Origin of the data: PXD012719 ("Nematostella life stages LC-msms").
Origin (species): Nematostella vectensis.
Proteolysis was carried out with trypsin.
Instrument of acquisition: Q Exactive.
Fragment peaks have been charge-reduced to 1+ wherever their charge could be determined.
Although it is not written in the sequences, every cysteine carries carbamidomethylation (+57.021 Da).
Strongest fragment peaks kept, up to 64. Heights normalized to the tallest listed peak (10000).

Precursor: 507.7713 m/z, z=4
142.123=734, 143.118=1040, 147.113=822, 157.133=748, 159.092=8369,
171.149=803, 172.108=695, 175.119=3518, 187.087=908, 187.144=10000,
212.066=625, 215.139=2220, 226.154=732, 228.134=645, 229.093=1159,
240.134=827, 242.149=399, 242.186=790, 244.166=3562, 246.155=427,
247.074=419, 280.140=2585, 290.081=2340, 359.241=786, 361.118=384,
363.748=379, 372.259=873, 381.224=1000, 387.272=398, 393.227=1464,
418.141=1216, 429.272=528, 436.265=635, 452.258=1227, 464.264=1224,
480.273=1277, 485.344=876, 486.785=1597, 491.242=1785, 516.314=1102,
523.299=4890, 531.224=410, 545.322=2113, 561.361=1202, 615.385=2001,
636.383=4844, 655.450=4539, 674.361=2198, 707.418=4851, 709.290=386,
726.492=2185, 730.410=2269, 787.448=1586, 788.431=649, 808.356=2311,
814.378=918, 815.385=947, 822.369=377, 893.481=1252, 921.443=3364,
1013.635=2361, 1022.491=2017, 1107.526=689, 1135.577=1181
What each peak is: 147.113 [y1 +K]; 244.166 [y2 +P]; 381.224 [y3 +H]; 452.258 [y4 +A]; 523.299 [y5 +A]; 636.383 [y6 +L]; 707.418 [y7 +A]; 215.139 [b2 +TI]; 1022.491 [b10]; 1135.577 [b11 +L]; 226.154 [y2-H2O]; 187.144 [a2]; 228.134 [internal-VQ]; 280.140 [internal-AAH]; 393.227 [internal-LAAH]; 159.092 [immonium W]
Candidates: {"TIVQGHAEGELWALAAHPK": "99%"}
Modified residues: none | Formula: C92H142N26O26 | Calculated mass: 2027.0589 Da | Intensity explained: 46% | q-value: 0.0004 | Neutral mass: 2027.056 Da | Order not shown by the fragments: T1-I2, V3-E10